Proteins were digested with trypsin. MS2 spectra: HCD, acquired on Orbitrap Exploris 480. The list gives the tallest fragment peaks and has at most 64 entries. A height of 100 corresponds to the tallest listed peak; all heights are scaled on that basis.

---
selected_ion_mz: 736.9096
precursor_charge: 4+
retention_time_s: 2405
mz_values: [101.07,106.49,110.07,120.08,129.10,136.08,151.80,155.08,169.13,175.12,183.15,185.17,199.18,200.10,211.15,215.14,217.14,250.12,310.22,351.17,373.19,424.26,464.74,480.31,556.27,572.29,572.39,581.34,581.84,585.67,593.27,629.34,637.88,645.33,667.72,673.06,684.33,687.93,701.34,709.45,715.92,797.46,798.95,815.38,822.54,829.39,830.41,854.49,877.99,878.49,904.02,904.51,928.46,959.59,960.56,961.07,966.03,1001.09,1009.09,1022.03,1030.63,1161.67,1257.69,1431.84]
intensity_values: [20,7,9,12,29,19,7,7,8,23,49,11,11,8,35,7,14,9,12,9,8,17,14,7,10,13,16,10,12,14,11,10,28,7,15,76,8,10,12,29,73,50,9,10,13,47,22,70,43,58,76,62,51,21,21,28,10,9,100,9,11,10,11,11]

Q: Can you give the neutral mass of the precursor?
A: Neutral mass: 2943.609 Da; formula: (m/z − 1.00728) × 4.

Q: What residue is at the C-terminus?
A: Arginine (R).

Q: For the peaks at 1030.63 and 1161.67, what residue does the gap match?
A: Taking the difference yields 131.04, in agreement with methionine (M), residue mass 131.04.

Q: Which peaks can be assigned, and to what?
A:
y(1) 175.12
y(5) 572.39
y(6) 709.45
y(7) 822.54
y(8) 959.59
y(8)²⁺ 480.31
y(9) 1030.63
y(10) 1161.67
y(10)²⁺ 581.34
y(11)²⁺ 637.88
y(13)²⁺ 715.92
y(14)²⁺ 797.46
y(15)²⁺ 854.49
y(16)²⁺ 904.02
y(17)²⁺ 960.56
y(18)²⁺ 1009.09
y(18)³⁺ 673.06
b(3) 373.19
b(5) 572.29
b(6) 701.34
b(8) 829.39
b(9) 928.46
a(2) 217.14
int PI-CO 183.15
int QA 200.10
int PI 211.15
int VPI 310.22
int PIVN 424.26
imm. Q 101.07
imm. H 110.07
imm. Y 136.08
y(10)²⁺ isotope 581.84
y(17)²⁺ isotope 961.07

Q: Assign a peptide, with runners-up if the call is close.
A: {"IMQAQEAGVPIVNYGVLMAHIHGVLKR": 0.99}

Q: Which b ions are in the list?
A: b3, b5, b6, b8 and b9.

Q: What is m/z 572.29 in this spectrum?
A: m/z 572.29 represents b(5), namely the first 5 residues (IMQAQ), charge 1+.